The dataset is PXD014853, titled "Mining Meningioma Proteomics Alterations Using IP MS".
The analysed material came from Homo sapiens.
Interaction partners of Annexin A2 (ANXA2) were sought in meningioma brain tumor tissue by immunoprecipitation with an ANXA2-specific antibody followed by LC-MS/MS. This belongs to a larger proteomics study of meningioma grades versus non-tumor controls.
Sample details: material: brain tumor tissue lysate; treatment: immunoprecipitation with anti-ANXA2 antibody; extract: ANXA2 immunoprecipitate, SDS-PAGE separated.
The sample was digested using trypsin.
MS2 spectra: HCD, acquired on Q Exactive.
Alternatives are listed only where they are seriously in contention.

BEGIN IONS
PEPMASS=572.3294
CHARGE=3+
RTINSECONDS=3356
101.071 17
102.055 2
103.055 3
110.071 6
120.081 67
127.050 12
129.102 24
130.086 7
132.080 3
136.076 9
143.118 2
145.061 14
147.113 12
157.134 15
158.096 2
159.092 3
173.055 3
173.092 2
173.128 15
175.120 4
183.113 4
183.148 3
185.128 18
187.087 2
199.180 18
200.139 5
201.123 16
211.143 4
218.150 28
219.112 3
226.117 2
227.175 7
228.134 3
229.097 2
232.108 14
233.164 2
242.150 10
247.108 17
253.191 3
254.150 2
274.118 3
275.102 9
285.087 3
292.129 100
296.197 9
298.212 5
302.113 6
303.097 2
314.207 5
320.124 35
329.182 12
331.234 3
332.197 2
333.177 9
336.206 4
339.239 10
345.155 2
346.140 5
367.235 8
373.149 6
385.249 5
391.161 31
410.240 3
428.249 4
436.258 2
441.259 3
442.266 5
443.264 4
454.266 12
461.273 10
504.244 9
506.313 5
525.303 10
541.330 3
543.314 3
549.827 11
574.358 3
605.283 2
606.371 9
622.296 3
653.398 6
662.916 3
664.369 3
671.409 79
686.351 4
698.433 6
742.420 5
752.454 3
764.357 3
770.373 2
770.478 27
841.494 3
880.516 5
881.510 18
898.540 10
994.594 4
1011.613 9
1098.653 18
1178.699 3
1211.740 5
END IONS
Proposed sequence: [+57.0215]-DFALLSLQVPLKDAK
Certainty: tentative
Other candidates: D[+57.0215]FALLSLQVPLKDAK, tentative
Too few site-determining ions to place the modification firmly.
Identified fragments (first sequence): 292.129 a2; 671.409 y6; 120.081 imm F; 320.124 b2; 391.161 b3; 218.150 y2; 770.478 y7; 129.102 y1-H2O; 185.128 AL internal; 881.510 y8-NH3; 199.180 LL-CO internal; 1098.653 y10; 101.071 imm Q; 201.123 y2-NH3; 157.134 AL-CO internal; 145.061 a1; 329.182 SLQ internal; 147.113 y1; 454.266 PLKD internal; 549.827 y10(2+); 898.540 y8; 339.239 PLK internal; 461.273 y4; 242.150 LQ internal; 525.303 PLKDA internal; 333.177 y3; 296.197 LLS-H2O internal; 606.371 y11(2+); 504.244 b4; 1011.613 y9; 227.175 LL internal; 130.086 y1-NH3; 653.398 y6-H2O; 373.149 b3-H2O; 302.113 b2-H2O; 698.433 y13(2+); 200.139 y2-H2O; 298.212 ALL internal; 1211.740 y11; 506.313 y9(2+); 314.207 LLS internal; 442.266 LSLQ internal; 994.594 y9-NH3; 336.206 y6(2+); 428.249 SLQV internal; 443.264 y4-H2O; 686.351 b6-H2O; 211.143 PL internal; 574.358 y5; 662.916 y12(2+); 183.148 PL-CO internal; 173.055 b1; 228.134 QV internal; 219.112 FA internal; 441.259 y8-NH3(2+); 332.197 FAL internal